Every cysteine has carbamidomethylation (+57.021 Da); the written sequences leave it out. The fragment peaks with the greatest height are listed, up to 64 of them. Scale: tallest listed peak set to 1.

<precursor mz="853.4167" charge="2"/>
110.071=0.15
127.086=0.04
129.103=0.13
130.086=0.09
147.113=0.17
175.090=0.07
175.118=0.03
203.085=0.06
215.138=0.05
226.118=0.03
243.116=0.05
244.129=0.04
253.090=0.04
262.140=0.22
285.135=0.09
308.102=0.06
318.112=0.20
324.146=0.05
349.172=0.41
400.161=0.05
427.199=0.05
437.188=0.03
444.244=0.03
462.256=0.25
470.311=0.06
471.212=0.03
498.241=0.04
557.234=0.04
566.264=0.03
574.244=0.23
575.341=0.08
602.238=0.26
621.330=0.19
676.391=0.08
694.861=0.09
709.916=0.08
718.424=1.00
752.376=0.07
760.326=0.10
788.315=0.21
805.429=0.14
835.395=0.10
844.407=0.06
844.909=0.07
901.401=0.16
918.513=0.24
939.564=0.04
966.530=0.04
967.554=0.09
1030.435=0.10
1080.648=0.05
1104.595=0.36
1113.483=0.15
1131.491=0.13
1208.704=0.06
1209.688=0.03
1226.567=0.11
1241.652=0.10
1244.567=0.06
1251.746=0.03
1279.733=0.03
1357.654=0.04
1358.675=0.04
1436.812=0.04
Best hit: AMDFHWIETILSDK
Conf.: very high
Next best: none close
Mods: none
Molecular formula: C78H116N18O23S
Calculated monoisotopic mass: 1704.8181 Da
Precursor mass error: +0.4 ppm
Matched intensity: 71%
Measured neutral mass: 1704.819 Da
Residues whose order the peaks leave open: A1-M2
Fragment ions:
  110.071 immonium H
  129.103 y1-18
  130.086 y1-17
  147.113 y1
  175.090 a2
  203.085 b2
  215.138 int TI
  244.129 y2-18
  262.140 y2
  285.135 int FH
  318.112 b3
  324.146 int HW
  349.172 y3
  400.161 int DFH
  444.244 y4-18
  462.256 y4
  471.212 int FHW
  574.244 a5
  575.341 y5
  602.238 b5
  621.330 y10^2+
  676.391 y6
  694.861 y11^2+
  752.376 y12^2+
  760.326 a6
  788.315 b6
  805.429 y7
  844.407 prec-18^2+
  844.909 prec-17^2+
  901.401 b7
  918.513 y8
  1030.435 b8
  1104.595 y9
  1113.483 b9-18
  1131.491 b9
  1226.567 b10-18
  1241.652 y10
  1244.567 b10
  1357.654 b11

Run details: Sample conditions: run type: standard. The data were collected using HCD fragmentation. Origin: chemical peptide synthesis.